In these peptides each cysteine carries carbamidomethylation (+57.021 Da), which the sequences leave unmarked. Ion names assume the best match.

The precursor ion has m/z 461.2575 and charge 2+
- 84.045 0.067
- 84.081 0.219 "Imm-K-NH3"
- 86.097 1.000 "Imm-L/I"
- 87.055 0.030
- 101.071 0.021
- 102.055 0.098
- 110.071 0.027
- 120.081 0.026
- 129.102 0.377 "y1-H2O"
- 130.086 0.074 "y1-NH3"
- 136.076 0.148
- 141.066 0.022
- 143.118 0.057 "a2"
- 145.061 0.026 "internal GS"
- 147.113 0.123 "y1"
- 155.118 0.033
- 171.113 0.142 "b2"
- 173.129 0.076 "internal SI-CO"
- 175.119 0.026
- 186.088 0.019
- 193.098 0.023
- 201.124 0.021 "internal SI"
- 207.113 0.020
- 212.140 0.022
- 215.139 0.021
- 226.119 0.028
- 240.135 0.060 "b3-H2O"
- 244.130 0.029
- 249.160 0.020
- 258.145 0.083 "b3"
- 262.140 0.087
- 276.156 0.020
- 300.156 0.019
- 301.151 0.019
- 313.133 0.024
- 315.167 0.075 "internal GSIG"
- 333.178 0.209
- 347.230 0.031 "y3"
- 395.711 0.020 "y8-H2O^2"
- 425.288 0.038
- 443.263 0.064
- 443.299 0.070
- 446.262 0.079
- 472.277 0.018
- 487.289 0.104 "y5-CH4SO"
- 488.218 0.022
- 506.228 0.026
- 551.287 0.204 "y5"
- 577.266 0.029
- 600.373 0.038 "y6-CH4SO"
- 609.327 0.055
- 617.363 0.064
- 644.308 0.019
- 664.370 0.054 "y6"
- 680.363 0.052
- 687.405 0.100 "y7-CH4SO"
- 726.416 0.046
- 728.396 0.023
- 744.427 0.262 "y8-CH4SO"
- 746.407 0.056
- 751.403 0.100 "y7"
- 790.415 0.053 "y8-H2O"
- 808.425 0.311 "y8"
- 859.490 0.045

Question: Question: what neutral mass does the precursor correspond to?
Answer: The calculation (m/z − 1.00728) × 2 returns 920.500 Da.

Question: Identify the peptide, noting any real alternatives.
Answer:
1) IGSIGM(ox)TVK, probability 99%

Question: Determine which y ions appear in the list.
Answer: y1, y3, y5, y6, y7 and y8.

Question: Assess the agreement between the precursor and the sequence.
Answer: The deviation from the calculated m/z of 461.2573 is +0.4 ppm.

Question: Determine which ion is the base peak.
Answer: The ion at m/z 86.097 is Imm-L/I, corresponding to the immonium ion of leucine or isoleucine.

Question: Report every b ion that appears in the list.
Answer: b2 and b3.